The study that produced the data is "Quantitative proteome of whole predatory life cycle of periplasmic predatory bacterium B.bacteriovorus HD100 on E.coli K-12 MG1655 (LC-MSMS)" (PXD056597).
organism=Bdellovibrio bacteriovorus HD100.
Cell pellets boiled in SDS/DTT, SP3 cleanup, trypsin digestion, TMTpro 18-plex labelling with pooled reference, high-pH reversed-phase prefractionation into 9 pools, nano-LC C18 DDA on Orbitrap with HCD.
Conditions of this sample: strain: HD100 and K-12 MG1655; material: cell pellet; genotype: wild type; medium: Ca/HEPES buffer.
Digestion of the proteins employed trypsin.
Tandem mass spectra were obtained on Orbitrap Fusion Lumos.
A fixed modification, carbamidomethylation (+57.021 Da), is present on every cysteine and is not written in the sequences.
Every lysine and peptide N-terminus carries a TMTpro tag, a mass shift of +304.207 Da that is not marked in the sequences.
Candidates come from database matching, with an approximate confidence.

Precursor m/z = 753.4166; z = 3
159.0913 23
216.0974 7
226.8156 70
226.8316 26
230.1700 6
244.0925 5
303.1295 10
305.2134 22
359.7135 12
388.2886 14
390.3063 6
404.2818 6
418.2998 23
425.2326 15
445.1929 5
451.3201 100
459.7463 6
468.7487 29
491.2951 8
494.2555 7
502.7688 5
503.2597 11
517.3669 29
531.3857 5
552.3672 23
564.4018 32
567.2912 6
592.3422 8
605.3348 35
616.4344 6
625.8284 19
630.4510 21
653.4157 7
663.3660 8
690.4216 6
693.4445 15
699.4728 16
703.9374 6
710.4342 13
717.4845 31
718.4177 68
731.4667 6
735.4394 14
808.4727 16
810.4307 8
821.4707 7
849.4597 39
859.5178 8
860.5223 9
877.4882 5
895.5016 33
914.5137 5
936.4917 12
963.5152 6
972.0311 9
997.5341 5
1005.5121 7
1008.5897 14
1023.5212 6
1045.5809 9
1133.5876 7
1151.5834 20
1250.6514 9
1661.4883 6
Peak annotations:
* 451.3201 = y1
* 564.4018 = y2
* 693.4445 = y3
* 808.4727 = y4
* 895.5016 = y5
* 1008.5897 = y6
* 491.2951 = b1
* 605.3348 = b2
* 718.4177 = b3
* 849.4597 = b4
* 936.4917 = b5
* 1023.5212 = b6
* 1151.5834 = b7
* 1250.6514 = b8
* 877.4882 = y5-H2O
* 1005.5121 = b6-H2O
* 690.4216 = a3
* 821.4707 = a4
* 216.0974 = int(SQ)
* 303.1295 = int(SSQ)
* 445.1929 = int(ISDE)
* 159.0913 = immonium W
* 305.2134 = intact tag
Top candidate: WNLMSSQVISDELK
Conf.: very high
Calculated mass: 2257.2273 Da
Precursor error: +0.3 ppm
Intensity explained: 48%
Backbone bonds with an ion: 13 of 13
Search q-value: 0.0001
Source protein: Peptidyl-tRNA hydrolase (Bd2164, Q6ML56)
Protein's organism: Bdellovibrio bacteriovorus
Neutral mass: 2257.228 Da